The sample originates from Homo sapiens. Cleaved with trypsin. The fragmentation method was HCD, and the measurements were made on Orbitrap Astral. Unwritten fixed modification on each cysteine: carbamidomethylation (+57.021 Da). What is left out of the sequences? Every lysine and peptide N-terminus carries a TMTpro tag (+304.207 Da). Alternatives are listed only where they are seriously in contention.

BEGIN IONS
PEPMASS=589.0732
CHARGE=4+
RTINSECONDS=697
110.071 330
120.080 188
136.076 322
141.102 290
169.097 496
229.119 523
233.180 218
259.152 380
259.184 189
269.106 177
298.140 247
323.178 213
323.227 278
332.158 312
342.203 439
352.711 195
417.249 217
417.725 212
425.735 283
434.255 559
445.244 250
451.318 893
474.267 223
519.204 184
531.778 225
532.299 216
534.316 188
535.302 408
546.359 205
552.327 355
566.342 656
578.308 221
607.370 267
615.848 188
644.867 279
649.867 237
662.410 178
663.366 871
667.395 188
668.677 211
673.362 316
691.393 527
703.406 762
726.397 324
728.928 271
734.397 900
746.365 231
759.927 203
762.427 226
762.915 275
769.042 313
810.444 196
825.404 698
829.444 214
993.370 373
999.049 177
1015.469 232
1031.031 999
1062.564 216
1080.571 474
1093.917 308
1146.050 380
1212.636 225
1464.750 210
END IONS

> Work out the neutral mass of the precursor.
M = (m/z − 1.00728) × 4 = 2352.264 Da.

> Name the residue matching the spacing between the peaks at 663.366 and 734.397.
That is a gap of 71.031, so it matches alanine (A) (residue mass 71.037).

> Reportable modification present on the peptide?
None to report.

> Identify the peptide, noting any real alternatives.
  ETQAPAYLIDLMHDK (99%)

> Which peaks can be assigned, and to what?
110.07 imm. H; 136.08 imm. Y; 332.16 internal PAY; 342.20 internal LID; 417.73 y4^2; 434.26 b1; 445.24 internal PAYL; 451.32 y1; 474.27 y5^2; 531.78 y6^2; 535.30 b2; 566.34 y2; 644.87 y8^2; 663.37 b3; 703.41 y3; 726.40 y9^2; 734.40 b4; 810.44 y11^2; 1062.56 y6

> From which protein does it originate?
Kinesin-associated protein 3 (KIFAP3, Q92845), residues 631 to 645.